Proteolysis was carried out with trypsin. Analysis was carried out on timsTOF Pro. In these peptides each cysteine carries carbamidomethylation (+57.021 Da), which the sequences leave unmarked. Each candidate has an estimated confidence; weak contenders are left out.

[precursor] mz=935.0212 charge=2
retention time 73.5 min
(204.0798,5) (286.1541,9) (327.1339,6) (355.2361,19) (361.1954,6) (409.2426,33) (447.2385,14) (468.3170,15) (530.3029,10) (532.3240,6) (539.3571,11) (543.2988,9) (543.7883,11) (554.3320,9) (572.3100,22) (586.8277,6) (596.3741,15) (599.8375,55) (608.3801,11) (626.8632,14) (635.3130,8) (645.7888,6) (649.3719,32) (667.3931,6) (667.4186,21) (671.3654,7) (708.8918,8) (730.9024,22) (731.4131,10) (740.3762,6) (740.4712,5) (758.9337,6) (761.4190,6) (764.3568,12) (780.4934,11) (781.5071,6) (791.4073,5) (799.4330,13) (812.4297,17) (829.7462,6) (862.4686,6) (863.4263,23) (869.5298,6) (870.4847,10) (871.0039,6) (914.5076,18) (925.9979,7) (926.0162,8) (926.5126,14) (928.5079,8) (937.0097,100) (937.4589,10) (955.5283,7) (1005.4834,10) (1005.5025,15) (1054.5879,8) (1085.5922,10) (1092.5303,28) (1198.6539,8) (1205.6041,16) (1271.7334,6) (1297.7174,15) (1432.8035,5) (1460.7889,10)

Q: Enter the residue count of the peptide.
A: 16 residues in total.

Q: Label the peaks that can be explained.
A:
286.1541,b2
409.2426,y3
543.2988,b10++
572.3100,y4
599.8375,b11++
649.3719,b12++
671.3654,y5
730.9024,b13++
812.4297,b14++
870.4847,y15++
914.5076,b8
926.0162,parent-H2O++
926.5126,parent-NH3++
955.5283,y8
1054.5879,y9
1085.5922,b10
1198.6539,b11
1297.7174,b12
1432.8035,a13
1460.7889,b13

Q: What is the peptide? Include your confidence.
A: ERPVYAVVGNLVYYVK, almost certain

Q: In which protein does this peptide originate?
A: Coatomer subunit alpha (XAT740_LOCUS15964, A0A814KRY4, Adineta ricciae), residues 325 to 340 (shared; other genes: 10).

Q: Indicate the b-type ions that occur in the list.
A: b2, b8, b10, b11, b12, b13 and b14.

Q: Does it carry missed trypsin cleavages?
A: None were missed.

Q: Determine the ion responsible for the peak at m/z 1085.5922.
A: m/z 1085.5922, ion b10, the first 10 residues (ERPVYAVVGN), charge 1+.